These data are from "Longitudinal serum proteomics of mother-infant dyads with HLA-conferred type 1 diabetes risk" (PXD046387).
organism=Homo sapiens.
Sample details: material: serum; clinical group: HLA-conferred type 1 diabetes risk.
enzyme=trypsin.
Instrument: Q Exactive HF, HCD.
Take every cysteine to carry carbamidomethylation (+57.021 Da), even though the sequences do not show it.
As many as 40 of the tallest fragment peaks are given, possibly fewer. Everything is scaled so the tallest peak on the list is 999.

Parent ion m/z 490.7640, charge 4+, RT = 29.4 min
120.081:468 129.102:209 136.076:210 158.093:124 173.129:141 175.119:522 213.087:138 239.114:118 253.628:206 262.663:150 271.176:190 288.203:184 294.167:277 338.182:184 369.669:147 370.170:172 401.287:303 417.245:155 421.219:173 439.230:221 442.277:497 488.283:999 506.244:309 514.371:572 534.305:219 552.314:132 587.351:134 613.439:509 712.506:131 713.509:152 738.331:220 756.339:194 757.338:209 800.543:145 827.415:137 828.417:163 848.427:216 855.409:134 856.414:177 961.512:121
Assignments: y1 at 175.12 | y2 at 288.20 | y3 at 417.25 | y4 at 488.28 | y5 at 587.35 | y7 at 848.43 | y8 at 961.51 | y11^3+ at 421.22 | b3 at 338.18 | b4 at 439.23 | b5 at 552.31 | y1-17 at 158.09 | y2-17 at 271.18 | b5-18 at 534.31 | a2 at 173.13 | int HT at 239.11 | immonium F at 120.08
Peptide candidates:
1) SLHTLFGDKLCTVAT(fo)LR [0.90]
Mods: formylation on T15
Chemical formula: C86H142N24O26S
Theoretical neutral mass: 1959.0248 Da
Matched intensity: 45%
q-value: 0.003
Taxon: Homo sapiens